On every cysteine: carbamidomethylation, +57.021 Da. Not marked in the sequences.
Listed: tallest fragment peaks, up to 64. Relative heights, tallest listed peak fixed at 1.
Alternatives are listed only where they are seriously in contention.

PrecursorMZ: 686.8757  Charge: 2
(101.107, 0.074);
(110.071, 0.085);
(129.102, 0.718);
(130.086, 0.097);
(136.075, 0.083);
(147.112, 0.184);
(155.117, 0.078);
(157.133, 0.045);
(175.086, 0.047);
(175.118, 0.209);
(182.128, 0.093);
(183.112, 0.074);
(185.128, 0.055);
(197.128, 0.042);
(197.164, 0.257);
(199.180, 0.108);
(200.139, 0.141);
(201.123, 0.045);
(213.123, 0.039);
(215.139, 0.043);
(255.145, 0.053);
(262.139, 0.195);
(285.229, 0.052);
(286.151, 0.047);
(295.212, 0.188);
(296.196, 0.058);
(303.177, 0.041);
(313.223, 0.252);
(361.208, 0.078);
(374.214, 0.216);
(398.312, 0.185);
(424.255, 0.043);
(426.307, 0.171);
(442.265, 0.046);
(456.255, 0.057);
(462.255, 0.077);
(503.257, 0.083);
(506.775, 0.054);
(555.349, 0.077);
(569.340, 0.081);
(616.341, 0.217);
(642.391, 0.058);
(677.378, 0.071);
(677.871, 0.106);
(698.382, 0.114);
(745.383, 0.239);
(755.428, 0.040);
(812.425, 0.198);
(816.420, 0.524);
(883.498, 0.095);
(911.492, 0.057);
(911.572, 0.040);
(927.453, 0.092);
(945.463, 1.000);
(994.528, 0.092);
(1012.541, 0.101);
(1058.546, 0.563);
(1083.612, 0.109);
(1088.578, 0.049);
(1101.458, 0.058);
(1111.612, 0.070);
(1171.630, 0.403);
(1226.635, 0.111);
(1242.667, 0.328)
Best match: RDALLENVTVDK
Confidence: 99%
Modified residues: none
Calculated mass: 1371.7358 Da
Mass error: +0.8 ppm
Matched intensity: 29%
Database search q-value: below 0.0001
Protein's organism: Prevotella intermedia
Observed mass: 1371.737 Da
Order not shown by the fragments: R1-L4
Fragment assignments:
(101.107, 0.074) = imm. K;
(110.071, 0.085) = ?;
(129.102, 0.718) = y1-H2O+;
(130.086, 0.097) = y1-NH3+;
(136.075, 0.083) = ?;
(147.112, 0.184) = y1+;
(155.117, 0.078) = ?;
(157.133, 0.045) = ?;
(175.086, 0.047) = ?;
(175.118, 0.209) = ?;
(182.128, 0.093) = ?;
(183.112, 0.074) = ?;
(185.128, 0.055) = ?;
(197.128, 0.042) = ?;
(197.164, 0.257) = ?;
(199.180, 0.108) = ?;
(200.139, 0.141) = ?;
(201.123, 0.045) = ?;
(213.123, 0.039) = ?;
(215.139, 0.043) = ?;
(255.145, 0.053) = ?;
(262.139, 0.195) = y2+;
(285.229, 0.052) = ?;
(286.151, 0.047) = ?;
(295.212, 0.188) = ?;
(296.196, 0.058) = ?;
(303.177, 0.041) = ?;
(313.223, 0.252) = ?;
(361.208, 0.078) = y3+;
(374.214, 0.216) = ?;
(398.312, 0.185) = ?;
(424.255, 0.043) = ?;
(426.307, 0.171) = ?;
(442.265, 0.046) = ?;
(456.255, 0.057) = b4+;
(462.255, 0.077) = y4+;
(503.257, 0.083) = ?;
(506.775, 0.054) = b9++;
(555.349, 0.077) = ?;
(569.340, 0.081) = b5+;
(616.341, 0.217) = ?;
(642.391, 0.058) = ?;
(677.378, 0.071) = ?;
(677.871, 0.106) = precursor-H2O++;
(698.382, 0.114) = b6+;
(745.383, 0.239) = ?;
(755.428, 0.040) = ?;
(812.425, 0.198) = b7+;
(816.420, 0.524) = ?;
(883.498, 0.095) = a8+;
(911.492, 0.057) = b8+;
(911.572, 0.040) = ?;
(927.453, 0.092) = ?;
(945.463, 1.000) = ?;
(994.528, 0.092) = b9-H2O+;
(1012.541, 0.101) = b9+;
(1058.546, 0.563) = ?;
(1083.612, 0.109) = y10-H2O+;
(1088.578, 0.049) = ?;
(1101.458, 0.058) = ?;
(1111.612, 0.070) = b10+;
(1171.630, 0.403) = ?;
(1226.635, 0.111) = b11+;
(1242.667, 0.328) = ?

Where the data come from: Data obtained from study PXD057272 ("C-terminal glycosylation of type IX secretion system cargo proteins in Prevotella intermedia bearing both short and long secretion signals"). Taxonomy: Prevotella intermedia ATCC 25611 = DSM 20706. The sample: strain: ATCC 25611; medium: brain-heart infusion and tryptic soy broth with hemin, vitamin K and cysteine; time: 24 h growth. Digestion protease: trypsin. Instrument used: Orbitrap Fusion Lumos.